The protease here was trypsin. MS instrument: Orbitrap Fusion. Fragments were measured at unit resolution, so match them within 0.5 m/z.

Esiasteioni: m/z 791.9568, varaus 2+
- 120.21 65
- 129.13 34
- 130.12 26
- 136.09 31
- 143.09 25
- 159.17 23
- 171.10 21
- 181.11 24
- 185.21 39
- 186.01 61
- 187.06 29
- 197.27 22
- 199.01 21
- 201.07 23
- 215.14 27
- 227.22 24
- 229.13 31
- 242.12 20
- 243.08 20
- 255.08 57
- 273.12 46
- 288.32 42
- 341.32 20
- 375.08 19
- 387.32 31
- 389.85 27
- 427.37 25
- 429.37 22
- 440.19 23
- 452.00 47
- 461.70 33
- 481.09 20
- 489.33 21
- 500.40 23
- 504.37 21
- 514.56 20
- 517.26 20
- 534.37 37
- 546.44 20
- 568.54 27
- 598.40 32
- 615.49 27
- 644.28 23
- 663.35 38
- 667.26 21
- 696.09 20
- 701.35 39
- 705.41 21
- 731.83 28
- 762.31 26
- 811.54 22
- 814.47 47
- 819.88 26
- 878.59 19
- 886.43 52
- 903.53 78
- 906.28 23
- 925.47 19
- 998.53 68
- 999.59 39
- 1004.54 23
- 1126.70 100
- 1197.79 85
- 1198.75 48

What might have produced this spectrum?
* GQSLAQLALQWVLR (near certain)

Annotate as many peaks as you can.
y2 = 288.32, y3 = 387.32, y5 = 701.35, y6 = 814.47, y8 = 998.53, y9 = 1126.70, y10 = 1197.79, b2 = 186.01, b3 = 273.12, b3-H2O = 255.08, b5-NH3 = 440.19, a5 = 429.37, imm. W = 159.17, y8 isotope = 999.59, y10 isotope = 1198.75

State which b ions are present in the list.
b2 and b3.